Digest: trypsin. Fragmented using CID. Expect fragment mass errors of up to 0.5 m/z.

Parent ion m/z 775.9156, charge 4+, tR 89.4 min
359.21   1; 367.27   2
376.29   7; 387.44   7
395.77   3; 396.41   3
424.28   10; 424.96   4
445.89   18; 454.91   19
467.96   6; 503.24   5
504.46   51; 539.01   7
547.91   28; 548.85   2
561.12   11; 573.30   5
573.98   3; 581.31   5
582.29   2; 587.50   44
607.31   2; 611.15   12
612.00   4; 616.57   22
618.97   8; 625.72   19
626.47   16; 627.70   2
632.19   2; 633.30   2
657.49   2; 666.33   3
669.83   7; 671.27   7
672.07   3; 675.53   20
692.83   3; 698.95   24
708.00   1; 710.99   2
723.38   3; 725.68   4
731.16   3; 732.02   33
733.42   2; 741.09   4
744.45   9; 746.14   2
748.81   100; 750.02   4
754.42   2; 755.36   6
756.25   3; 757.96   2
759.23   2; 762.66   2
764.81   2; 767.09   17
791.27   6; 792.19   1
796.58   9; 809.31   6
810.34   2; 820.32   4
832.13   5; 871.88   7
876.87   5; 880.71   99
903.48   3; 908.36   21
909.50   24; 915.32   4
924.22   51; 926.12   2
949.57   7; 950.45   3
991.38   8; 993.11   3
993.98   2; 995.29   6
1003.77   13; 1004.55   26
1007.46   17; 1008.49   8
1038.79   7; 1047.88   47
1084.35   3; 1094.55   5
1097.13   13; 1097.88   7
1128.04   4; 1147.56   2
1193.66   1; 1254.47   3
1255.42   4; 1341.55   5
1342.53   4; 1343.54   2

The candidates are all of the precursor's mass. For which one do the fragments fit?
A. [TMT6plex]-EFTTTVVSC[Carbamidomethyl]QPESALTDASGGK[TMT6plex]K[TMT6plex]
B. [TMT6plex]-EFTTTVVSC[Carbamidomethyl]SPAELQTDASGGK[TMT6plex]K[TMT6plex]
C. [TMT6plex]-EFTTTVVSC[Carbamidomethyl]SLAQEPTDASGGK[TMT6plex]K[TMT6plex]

(B)
b and y ions matched: 29 for A, 32 for B and 30 for C.

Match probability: 99%
Peak annotations: y13²⁺ 880.71; y14²⁺ 924.22; b7²⁺ 504.46; y16²⁺ 1047.88; y13³⁺ 587.50; y17³⁺ or y10²⁺ 732.02; b8²⁺ 547.91; y16³⁺ 698.95; y14³⁺ 616.57; b6 908.36; y9²⁺ 675.53; b6²⁺ 454.91; b7 1007.46; y17²⁺ 1097.13; y7²⁺ 561.12; y4²⁺ 424.28; y11²⁺ 796.58; b7 iso1 1008.49; b16²⁺ 991.38; y1 376.29; b5 809.31; b10 1341.55; b8 1094.55; b10 iso1 1342.53; y2 733.42; b5 iso1 810.34; b3 607.31